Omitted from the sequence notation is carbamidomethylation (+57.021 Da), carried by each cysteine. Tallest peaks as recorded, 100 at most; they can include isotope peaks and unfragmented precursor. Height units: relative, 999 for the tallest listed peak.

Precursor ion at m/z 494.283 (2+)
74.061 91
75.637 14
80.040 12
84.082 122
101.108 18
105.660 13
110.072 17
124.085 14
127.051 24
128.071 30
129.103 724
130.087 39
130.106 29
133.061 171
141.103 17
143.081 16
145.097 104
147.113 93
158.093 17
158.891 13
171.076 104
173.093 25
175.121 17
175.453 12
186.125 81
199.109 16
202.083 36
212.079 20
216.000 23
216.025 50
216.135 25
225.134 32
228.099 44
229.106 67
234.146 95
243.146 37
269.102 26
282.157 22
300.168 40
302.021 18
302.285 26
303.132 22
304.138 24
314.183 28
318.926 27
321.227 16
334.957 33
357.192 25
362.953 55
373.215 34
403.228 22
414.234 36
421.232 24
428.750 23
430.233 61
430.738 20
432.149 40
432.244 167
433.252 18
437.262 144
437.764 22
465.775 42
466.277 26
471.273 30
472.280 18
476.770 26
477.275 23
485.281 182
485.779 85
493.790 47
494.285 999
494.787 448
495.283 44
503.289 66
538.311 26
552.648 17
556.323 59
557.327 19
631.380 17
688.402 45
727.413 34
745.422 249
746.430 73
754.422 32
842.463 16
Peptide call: GGKGGKAPTSK
Probability: 99%
Modifications: none | Formula: C41H74N14O14 | Monoisotopic mass: 986.5509 Da | Bond coverage: 9 of 10 | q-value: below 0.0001 | Protein match: Histone H2A (Esi_0306_0031, D7FWI4) | Location: 11-21 | Organism: Ectocarpus siliculosus | Precursor neutral mass: 986.551 Da | Residues the ladder does not order: P8-T9
Explained peaks: 74.06 = T immonium; 84.08 = K-NH3 immonium; 101.11 = K immonium; 129.10 = y1-H2O; 130.09 = y1-NH3; 130.11 = y1-H2O M+1; 147.11 = y1; 216.14 = y2-H2O; 225.13 = b3-H2O; 234.15 = y2; 243.15 = b3; 282.16 = b4-H2O; 300.17 = b4; 314.18 = int. GGKA; 357.19 = b5; 373.22 = y8(2+); 414.23 = y4-H2O; 421.23 = b10(2+); 428.75 = y9-NH3(2+); 432.24 = y4; 433.25 = y4 M+1; 437.26 = y9(2+); 437.76 = y9(2+) M+1; 465.78 = y10(2+); 466.28 = y10(2+) M+1; 485.28 = b6; 494.29 = p(2+); 494.79 = p(2+) M+1; 503.29 = y5; 538.31 = b7-H2O; 556.32 = b7; 557.33 = b7 M+1; 631.38 = y6; 688.40 = y7; 727.41 = y8-H2O; 745.42 = y8; 746.43 = y8 M+1; 754.42 = b9

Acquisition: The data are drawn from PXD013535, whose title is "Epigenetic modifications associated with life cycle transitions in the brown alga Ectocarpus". Sample from Ectocarpus siliculosus. Conditions of this sample: strain: Ec32; material: histones from isolated nuclei; extract: acid-extracted histones, SDS-PAGE gel band, protease digest. Digestion: trypsin. Data were collected with HCD fragmentation on Q Exactive HF-X.